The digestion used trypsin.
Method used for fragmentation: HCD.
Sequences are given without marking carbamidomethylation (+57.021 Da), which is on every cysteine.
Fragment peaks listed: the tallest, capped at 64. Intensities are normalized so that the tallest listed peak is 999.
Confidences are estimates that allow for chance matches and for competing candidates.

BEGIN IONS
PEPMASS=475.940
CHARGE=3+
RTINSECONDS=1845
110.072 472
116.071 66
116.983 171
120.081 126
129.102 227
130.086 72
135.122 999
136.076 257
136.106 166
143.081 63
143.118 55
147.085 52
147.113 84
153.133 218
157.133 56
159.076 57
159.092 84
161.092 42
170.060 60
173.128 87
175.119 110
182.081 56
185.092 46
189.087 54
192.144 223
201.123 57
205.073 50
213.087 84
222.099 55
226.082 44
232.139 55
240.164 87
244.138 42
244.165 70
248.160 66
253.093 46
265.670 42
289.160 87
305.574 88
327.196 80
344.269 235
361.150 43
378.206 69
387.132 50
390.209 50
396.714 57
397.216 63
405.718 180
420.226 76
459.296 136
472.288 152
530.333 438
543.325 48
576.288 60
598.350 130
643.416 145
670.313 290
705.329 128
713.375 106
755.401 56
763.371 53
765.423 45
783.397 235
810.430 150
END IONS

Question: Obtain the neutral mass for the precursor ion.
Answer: M = (m/z − 1.00728) × 3 = 1424.798 Da.

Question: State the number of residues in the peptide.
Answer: The peptide is 13 residues long.

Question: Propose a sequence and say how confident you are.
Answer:
#1 ASDK[Label:13C(6)]FDIIADGK[Label:13C(6)]K[Label:13C(6)] (confidence 99%)

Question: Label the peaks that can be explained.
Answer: {"153.133": "y1", "344.269": "y3", "459.296": "y4", "530.333": "y5", "265.670": "y5^2", "643.416": "y6", "159.076": "b2", "670.313": "b6", "783.397": "b7", "135.122": "y1-H2O", "136.106": "y1-NH3", "390.209": "b4-H2O", "755.401": "a7", "378.206": "int ADGK[Label:13C(6)]", "397.216": "int DK[Label:13C(6)]F", "120.081": "immonium F"}

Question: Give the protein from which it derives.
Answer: Titin (Ttn, A2ASS6), residues 13315 to 13327.